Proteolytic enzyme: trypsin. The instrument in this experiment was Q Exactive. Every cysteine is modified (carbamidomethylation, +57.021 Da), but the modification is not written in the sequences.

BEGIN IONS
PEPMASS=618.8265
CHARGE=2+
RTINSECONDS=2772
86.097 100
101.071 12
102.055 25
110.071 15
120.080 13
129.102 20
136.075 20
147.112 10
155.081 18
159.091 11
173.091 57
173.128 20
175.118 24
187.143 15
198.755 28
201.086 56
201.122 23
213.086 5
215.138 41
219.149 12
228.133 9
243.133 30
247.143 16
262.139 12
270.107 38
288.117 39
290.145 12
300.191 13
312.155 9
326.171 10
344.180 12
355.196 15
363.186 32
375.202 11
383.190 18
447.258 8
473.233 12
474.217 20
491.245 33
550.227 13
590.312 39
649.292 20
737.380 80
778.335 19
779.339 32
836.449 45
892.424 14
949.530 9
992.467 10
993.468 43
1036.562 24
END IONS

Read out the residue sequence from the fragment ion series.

Since the precursor at m/z 618.8265 has charge 2+, its neutral mass is 1235.638 Da.

y ladder, read from the C-terminal end, beginning with water plus a proton (19.018):
y1 147.112: +128.094 = K
y2 262.139: +115.027 = D
y3 363.186: +101.047 = T
y4 491.245: +128.059 = Q
y5 590.312: +99.067 = V
y6 737.380: +147.068 = F
y7 836.449: +99.069 = V
y8 949.530: +113.081 = L/I
y9 1036.562: +87.032 = S
From: last y ion; to: whole peptide (MH+); difference: 200.08 = perhaps A + E (order unknown)

The b-ion series, read from the N-terminus, with a start of 1.007 (one proton):
b2 201.086: +200.079 = perhaps A + E (order unknown)
b3 288.117: +87.031 = S

That gives [200.079 Da]SLVFVQTDK; these steps do not settle the rest. Mass does not tell L from I, so L stands for either.

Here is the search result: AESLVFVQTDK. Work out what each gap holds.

The gap of 200.079 is AE, calculated 200.080.
The whole peptide comes to 1235.640 Da, against 1235.638 measured.

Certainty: 0.99
Annotation: imm(L/I) = 86.10, imm(Q) = 101.07, imm(E) = 102.06, imm(F) = 120.08, y1-H2O = 129.10, y1 = 147.11, a2 = 173.09, internal SL-CO = 173.13, b2 = 201.09, internal SL = 201.12, internal VF-CO = 219.15, internal VQ = 228.13, internal VF = 247.14, y2 = 262.14, b3-H2O = 270.11, b3 = 288.12, internal SLV = 300.19, y3 = 363.19, internal FVQ = 375.20, b4-H2O = 383.19, internal SLVF = 447.26, y4-H2O = 473.23, y4-NH3 = 474.22, y4 = 491.25, y5 = 590.31, y6 = 737.38, y7 = 836.45, y8 = 949.53, y9 = 1036.56